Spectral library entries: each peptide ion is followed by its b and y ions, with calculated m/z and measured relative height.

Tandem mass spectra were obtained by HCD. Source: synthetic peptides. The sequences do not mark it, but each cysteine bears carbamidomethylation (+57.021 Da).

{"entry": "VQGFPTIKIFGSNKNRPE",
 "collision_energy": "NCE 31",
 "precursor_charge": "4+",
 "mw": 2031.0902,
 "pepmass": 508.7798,
 "peaks": [[534.298, 100, "y14+++"], [800.944, 45, "y14++"], [645.352, 19, "y11++"], [602.328, 18, "y16+++"], [228.134, 15, "b2+"], [515.257, 12, "y4+"], [752.418, 10, "y13++"], [581.304, 9, "y10++"], [701.894, 9, "y12++"], [524.762, 8, "y9++"], [583.321, 6, "y15+++"], [757.395, 6, "y6+"], [451.228, 4, "y8++"], [501.947, 4, "y13+++"], [643.352, 4, "y5+"], [645.015, 4, "y17+++"], [901.449, 4, "y8+"], [1048.517, 4, "y9+"], [245.113, 3, "y2+"], [401.214, 3, "y3+"], [596.669, 3, "b16+++"], [285.156, 2, "b3+"], [322.180, 2, "y5++"], [379.201, 2, "y6++"], [874.478, 2, "y15++"], [1161.601, 2, "y10+"], [422.717, 1, "y7++"], [430.570, 1, "y11+++"], [432.224, 1, "b4+"], [743.409, 1, "b7+"], [844.427, 1, "y7+"], [902.989, 1, "y16++"]]}

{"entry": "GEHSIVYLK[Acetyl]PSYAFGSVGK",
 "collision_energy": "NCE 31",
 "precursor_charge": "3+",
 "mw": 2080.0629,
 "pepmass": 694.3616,
 "peaks": [[1012.510, 100, "y10+"], [899.462, 42, "b8+"], [623.315, 36, "b6+"], [786.378, 33, "b7+"], [506.759, 22, "y10++"], [594.325, 17, "y6+"], [665.362, 17, "y7+"], [524.246, 16, "b5+"], [915.457, 16, "y9+"], [447.256, 15, "y5+"], [828.425, 15, "y8+"], [1069.568, 14, "b9+"], [411.162, 10, "b4+"], [204.134, 8, "y2+"], [591.811, 8, "y11++"], [147.113, 6, "y1+"], [303.203, 4, "y3+"], [324.130, 4, "b3+"], [535.287, 2, "b9++"]]}

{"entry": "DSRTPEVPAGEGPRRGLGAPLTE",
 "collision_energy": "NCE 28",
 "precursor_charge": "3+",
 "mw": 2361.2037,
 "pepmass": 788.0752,
 "peaks": [[612.346, 100, "y12++"], [952.005, 55, "y19++"], [952.490, 45, "b19++"], [838.958, 32, "y17++"], [249.108, 23, "y2+"], [1002.529, 23, "y20++"], [359.167, 18, "b3+"], [1139.533, 18, "b11+"], [459.245, 14, "y4+"], [686.310, 14, "b6+"], [705.378, 14, "y14++"], [785.379, 9, "b7+"], [148.060, 5, "y1+"], [460.215, 5, "b4+"]]}

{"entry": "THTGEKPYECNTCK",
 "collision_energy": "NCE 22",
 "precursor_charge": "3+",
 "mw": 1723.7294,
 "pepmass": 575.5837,
 "peaks": [[743.819, 100, "y12++"], [239.114, 39, "b2+"], [693.295, 19, "y11++"], [536.215, 10, "y8++"], [340.162, 6, "b3+"], [1071.423, 4, "y8+"], [522.234, 2, "y4+"], [600.263, 2, "y9++"], [654.321, 2, "b6+"], [682.265, 2, "y5+"], [789.819, 2, "b13++"], [811.307, 2, "y6+"], [147.113, 1, "y1+"], [526.226, 1, "b5+"], [974.371, 1, "y7+"]]}